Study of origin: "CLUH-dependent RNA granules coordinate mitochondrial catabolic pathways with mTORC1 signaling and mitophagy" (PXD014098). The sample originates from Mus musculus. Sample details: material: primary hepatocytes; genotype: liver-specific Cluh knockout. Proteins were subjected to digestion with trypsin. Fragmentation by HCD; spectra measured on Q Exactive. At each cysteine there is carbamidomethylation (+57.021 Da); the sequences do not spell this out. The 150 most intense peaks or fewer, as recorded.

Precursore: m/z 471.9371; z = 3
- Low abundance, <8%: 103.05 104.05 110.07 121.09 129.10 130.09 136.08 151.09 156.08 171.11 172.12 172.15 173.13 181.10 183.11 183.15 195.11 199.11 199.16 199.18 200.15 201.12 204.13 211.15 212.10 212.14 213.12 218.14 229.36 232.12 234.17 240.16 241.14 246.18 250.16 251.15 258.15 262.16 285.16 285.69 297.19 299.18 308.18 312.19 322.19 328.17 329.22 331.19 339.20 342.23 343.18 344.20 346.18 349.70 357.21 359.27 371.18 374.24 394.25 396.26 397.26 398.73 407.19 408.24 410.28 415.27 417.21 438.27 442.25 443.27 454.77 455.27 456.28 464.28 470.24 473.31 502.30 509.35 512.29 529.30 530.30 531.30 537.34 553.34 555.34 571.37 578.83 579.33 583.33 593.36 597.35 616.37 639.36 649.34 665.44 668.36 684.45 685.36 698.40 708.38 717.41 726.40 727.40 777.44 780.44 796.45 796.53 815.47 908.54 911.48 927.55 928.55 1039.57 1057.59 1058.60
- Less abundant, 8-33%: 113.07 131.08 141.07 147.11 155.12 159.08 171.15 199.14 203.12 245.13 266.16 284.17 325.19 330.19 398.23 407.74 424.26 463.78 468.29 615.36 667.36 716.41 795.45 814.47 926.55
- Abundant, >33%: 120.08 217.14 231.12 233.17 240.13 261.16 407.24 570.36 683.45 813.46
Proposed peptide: GTVVMIPTFALHK (firm)
Mods: none; Elemental formula: C66H108N16O16S; Matched intensity: 47%; Species: Mus musculus; Residues whose order the peaks leave open: G1-T2
Annotated peaks: 104.05: immonium M, 110.07: immonium H, 120.08: immonium F, 121.09: immonium F isotope, 129.10: y1-H2O, 130.09: y1-NH3, 131.08: a2, 141.07: b2-H2O, 147.11: y1, 159.08: b2, 240.13: b3-H2O, 241.14: b3-H2O isotope, 258.15: b3, 266.16: y2-H2O, 284.17: y2, 308.18: y5²⁺, 322.19: internal ALH, 328.17: internal PTF-H2O, 329.22: a4, 330.19: internal VVM, 331.19: internal VVM isotope, 339.20: b4-H2O, 344.20: internal VMI, 346.18: internal PTF, 349.70: y6-H2O²⁺, 357.21: b4, 397.26: y3, 398.23: y7-H2O²⁺, 398.73: y7-H2O²⁺ isotope, 407.24: y7²⁺, 407.74: y7²⁺ isotope, 408.24: y7²⁺ 2nd isotope, 417.21: internal PTFA, 443.27: internal VVMI, 454.77: y8-H2O²⁺, 455.27: y8-H2O²⁺ isotope, 463.78: y8²⁺, 464.28: y8²⁺ isotope, 468.29: y4, 470.24: b5-H2O, 529.30: y9²⁺, 530.30: internal PTFAL, 531.30: internal PTFAL isotope, 578.83: y10²⁺, 579.33: y10²⁺ isotope, 583.33: b6-H2O, 615.36: y5, 616.37: y5 isotope, 667.36: internal PTFALH, 668.36: internal PTFALH isotope, 716.41: y6, 717.41: y6 isotope, 795.45: y7-H2O, 796.45: y7-H2O isotope, 813.46: y7, 814.47: y7 isotope, 815.47: y7 2nd isotope, 908.54: y8-H2O, 926.55: y8, 927.55: y8 isotope, 928.55: y8 2nd isotope, 1039.57: y9-H2O, 1057.59: y9, 1058.60: y9 isotope